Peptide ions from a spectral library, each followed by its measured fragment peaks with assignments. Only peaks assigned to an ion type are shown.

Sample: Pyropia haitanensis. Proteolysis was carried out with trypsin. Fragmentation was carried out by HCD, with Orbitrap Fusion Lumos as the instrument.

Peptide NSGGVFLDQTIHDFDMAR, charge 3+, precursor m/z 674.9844
1461.6744:207 <y12+>
1348.6039:428 <y11+>
1233.5618:232 <y10+>
1216.5302:106 <y10-NH3+>
1105.5083:294 <y9+>
1004.4653:425 <y8+>
891.3835:999 <y7+>
804.8831:650 <y13++>
754.3237:495 <y6+>
731.3464:383 <y12++>
666.2991:80 <y11-NH3++>
657.3401:77 <b7-H2O+>
639.2986:275 <y5+>
608.7856:206 <y10-NH3++>
608.2809:83 <y10-H2O++>
458.2240:101 <int LDQT>
446.1877:129 <y7++>
377.1971:313 <y3+>
376.1905:110 <int FLD>
316.1278:240 <b4+>
298.1186:72 <b4-H2O+>
261.1605:78 <int FL>
233.1666:116 <int FL-CO>
214.1197:70 <int GGV>
202.0826:399 <b2+>
175.1192:157 <y1+>
174.0872:329 <a2+>
Assignment confidence: very high

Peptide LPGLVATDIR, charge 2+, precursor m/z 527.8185
941.5402:231 <y9+>
844.4922:999 <y8+>
787.4667:209 <y7+>
674.3891:616 <y6+>
575.3171:827 <y5+>
471.2783:735 <y9++>
367.2334:199 <int PGLV>
288.2043:844 <y2+>
268.1670:620 <b3+>
211.1456:146 <b2+>
183.1497:202 <a2+>
175.1200:138 <y1+>
155.0803:291 <int PG>
Assignment confidence: very high

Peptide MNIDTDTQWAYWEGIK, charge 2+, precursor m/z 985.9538
1613.7362:240 <y13+ isotope>
1612.7354:222 <y13+>
1594.7198:51 <y13-H2O+>
1497.7217:148 <y12+>
1397.6604:133 <y11+ isotope>
1396.6622:118 <y11+>
1282.6387:172 <y10+ isotope>
1281.6315:167 <y10+>
1180.5939:106 <y9+>
1163.5697:104 <y9-NH3+>
1052.5277:411 <y8+>
976.9395:55 <parent-H2O++>
866.4423:382 <y7+>
795.4083:422 <y6+>
791.3271:38 <b7+>
632.3420:415 <y5+>
536.2173:60 <int YWEG>
487.2342:38 <int TQWA>
479.1913:40 <int YWE>
474.2060:76 <b4+>
457.1791:52 <b4-NH3+>
446.2632:215 <y4+>
428.2516:84 <y4-H2O+>
421.1897:51 <int WAY>
373.1539:75 <int WEG>
359.1744:101 <b3+>
350.1522:56 <int YW>
343.1623:82 <int NID>
342.1491:48 <b3-NH3+>
317.2201:259 <y3+>
260.1976:41 <y2+>
246.0909:999 <b2+>
230.1163:37 <int TQ>
229.1192:58 <int ID>
229.0640:173 <b2-NH3+>
228.1336:73 <int NI>
218.0954:82 <a2+>
217.0824:82 <int DT>
200.1386:126 <int NI-CO>
159.0915:59 <immonium W>
Assignment confidence: very high

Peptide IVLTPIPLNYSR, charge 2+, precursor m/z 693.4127
1173.6694:252 <y10+>
1060.5876:230 <y9+>
959.5354:999 <y8+>
942.5054:33 <y8-NH3+>
862.4791:40 <y7+>
749.3985:412 <y6+>
732.3696:55 <y6-NH3+>
636.8638:86 <y11++>
578.3319:36 <y10-H2O++>
480.2721:34 <y8++>
427.2907:57 <b4+>
375.2023:86 <y6++>
326.2461:96 <b3+>
245.1281:38 <y2-NH3+>
215.1385:92 <int LT>
213.1594:324 <b2+>
187.1435:52 <int LT-CO>
185.1647:260 <a2+>
136.0754:51 <immonium Y>
Assignment confidence: very high